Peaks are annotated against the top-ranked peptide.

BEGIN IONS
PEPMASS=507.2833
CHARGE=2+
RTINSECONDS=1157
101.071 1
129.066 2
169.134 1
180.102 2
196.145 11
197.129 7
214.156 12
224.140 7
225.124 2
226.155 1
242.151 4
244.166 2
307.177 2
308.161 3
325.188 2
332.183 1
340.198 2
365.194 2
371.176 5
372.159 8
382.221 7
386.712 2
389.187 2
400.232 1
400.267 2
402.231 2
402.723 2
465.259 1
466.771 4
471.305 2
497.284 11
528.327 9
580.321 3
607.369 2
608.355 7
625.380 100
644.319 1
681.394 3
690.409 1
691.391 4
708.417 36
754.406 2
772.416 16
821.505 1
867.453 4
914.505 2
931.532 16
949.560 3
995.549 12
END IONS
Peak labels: [(244.166, "y2 +PK"), (400.267, "y3 +R"), (471.305, "y4 +A"), (528.327, "y5 +G"), (625.380, "y6 +P"), (772.416, "y7 +M(+15.99)"), (386.712, "y7²⁺"), (242.151, "b2 +QI"), (389.187, "b3 +M(+15.99)"), (867.453, "b8"), (226.155, "y2-H2O"), (608.355, "y6-NH3"), (708.417, "y7-CH4SO"), (821.505, "y8-CH4SO"), (224.140, "b2-H2O"), (225.124, "b2-NH3"), (325.188, "b3-CH4SO"), (371.176, "b3-H2O"), (372.159, "b3-NH3"), (101.071, "a1"), (214.156, "a2"), (129.066, "internal GA"), (382.221, "internal PGAR")]
Peptide call: QIM(+15.99)PGARPK
Assignment confidence: 0.99
Mods: oxidation on M3; Molecular formula: C43H76N14O12S; Theoretical neutral mass: 1012.5488 Da; Share of listed intensity explained: 70%; Cleavages seen: 7 of 8; From protein: G-protein coupled receptor-associated sorting protein 1 (GPRASP1, Q5JY77); Position in protein: 45-53; Neutral mass: 1012.552 Da; Order not fixed by the main ion series: Q1-I2

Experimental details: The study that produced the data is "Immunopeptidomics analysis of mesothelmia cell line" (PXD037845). The sample derives from Homo sapiens. Which protease was used? None; the peptides were measured undigested. MS instrument: Orbitrap Fusion.